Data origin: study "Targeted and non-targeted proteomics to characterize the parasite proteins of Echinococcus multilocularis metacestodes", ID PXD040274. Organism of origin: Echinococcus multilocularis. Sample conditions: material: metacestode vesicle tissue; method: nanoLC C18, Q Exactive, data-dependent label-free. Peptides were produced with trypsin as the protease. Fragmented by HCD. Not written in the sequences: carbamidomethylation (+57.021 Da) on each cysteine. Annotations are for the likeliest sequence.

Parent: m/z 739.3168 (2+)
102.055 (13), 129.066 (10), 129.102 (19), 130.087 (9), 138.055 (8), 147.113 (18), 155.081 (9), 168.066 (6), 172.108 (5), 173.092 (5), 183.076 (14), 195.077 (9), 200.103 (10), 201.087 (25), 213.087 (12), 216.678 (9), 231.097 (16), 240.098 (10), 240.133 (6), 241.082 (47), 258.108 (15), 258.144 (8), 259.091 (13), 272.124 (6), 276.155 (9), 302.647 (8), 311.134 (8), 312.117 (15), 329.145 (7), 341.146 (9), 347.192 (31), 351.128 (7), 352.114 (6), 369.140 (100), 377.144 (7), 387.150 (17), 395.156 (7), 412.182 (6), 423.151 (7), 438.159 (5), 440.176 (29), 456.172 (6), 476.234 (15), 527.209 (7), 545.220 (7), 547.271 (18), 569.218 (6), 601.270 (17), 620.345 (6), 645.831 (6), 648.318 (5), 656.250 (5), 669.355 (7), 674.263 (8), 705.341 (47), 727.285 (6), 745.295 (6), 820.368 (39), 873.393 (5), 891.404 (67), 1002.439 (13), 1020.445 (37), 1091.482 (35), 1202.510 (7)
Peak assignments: 147.113: y1 +K | 276.155: y2 +E | 347.192: y3 +A | 476.234: y4 +E | 547.271: y5 +A | 648.318: y6 +T | 705.341: y7 +G | 820.368: y8 +D | 891.404: y9 +A | 1020.445: y10 +E | 1091.482: y11 +A | 259.091: b2 +EE | 387.150: b3 +Q | 129.102: y1-H2O | 130.087: y1-NH3 | 258.144: y2-H2O | 873.393: y9-H2O | 1002.439: y10-H2O | 1202.510: y12-NH3 | 601.270: y12-H2O^2+ | 241.082: b2-H2O | 369.140: b3-H2O | 440.176: b4-H2O | 569.218: b5-H2O | 102.055: a1 | 231.097: a2 | 155.081: internal TA-H2O | 172.108: internal QA-CO | 173.092: internal TA | 183.076: internal AE-H2O | 200.103: internal QA | 201.087: internal AE | 240.098: internal EQ-H2O | 258.108: internal EQ | 272.124: internal AEA | 311.134: internal EQA-H2O | 329.145: internal EQA
Plausible peptides:
1. EEQAEADGTAEAEK (prob. 0.99)
PTMs: none | Molecular formula: C58H92N16O29 | Precursor error: -1.7 ppm | Explained intensity: 79% | Backbone bonds with an ion: 12 of 13 | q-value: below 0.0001 | Protein match: Myosin heavy chain (EmuJ_000920900, A0A068YE18) | Protein positions: 365-378 | Neutral mass: 1476.619 Da | Order not shown by the fragments: none